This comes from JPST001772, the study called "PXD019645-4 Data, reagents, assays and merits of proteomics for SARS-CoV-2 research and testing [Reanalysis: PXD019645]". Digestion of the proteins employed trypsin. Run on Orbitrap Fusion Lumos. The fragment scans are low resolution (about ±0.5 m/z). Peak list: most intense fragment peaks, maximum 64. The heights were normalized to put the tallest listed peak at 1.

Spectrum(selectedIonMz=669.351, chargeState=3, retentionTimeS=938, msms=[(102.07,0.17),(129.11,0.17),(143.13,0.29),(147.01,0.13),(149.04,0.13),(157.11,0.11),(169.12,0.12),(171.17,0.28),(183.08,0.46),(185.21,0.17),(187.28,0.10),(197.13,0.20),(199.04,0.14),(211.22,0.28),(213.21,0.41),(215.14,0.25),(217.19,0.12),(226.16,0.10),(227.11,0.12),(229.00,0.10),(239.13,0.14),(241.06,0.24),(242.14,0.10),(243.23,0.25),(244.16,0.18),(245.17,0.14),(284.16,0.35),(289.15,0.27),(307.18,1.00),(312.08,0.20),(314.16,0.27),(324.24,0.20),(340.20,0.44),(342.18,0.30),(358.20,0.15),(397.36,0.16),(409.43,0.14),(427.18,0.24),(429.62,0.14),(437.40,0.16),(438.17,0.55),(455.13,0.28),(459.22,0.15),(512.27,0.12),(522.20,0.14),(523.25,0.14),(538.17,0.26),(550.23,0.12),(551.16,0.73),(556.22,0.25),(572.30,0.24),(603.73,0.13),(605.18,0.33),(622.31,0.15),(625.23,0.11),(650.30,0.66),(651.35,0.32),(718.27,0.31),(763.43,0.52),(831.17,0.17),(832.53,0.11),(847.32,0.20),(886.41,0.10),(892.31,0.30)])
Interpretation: GLLIKDDMDLELVLMC[Carbamidomethyl]K
Conf.: 0.99
Modified residues: carbamidomethylation on C16
Theoretical neutral mass: 2005.0298 Da
Bond coverage: 11 of 16
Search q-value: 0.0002
Measured neutral mass: 2005.031 Da
Stretches of unproven order: G1-L2, K5-M8, D9-L10
Fragment assignments: {"y1-H2O+": 129.11, "a2+": 143.13, "y1+": 147.01, "b2+": 171.17, "b3+": 284.16, "y2-H2O+": 289.15, "y2+": 307.18, "b4+": 397.36, "y3+": 438.17, "y4+": 551.16, "b11++ or b6-H2O+": 622.31, "y5+": 650.30, "y5+ isotope": 651.35, "y6+": 763.43, "b8+": 886.41, "y7+": 892.31}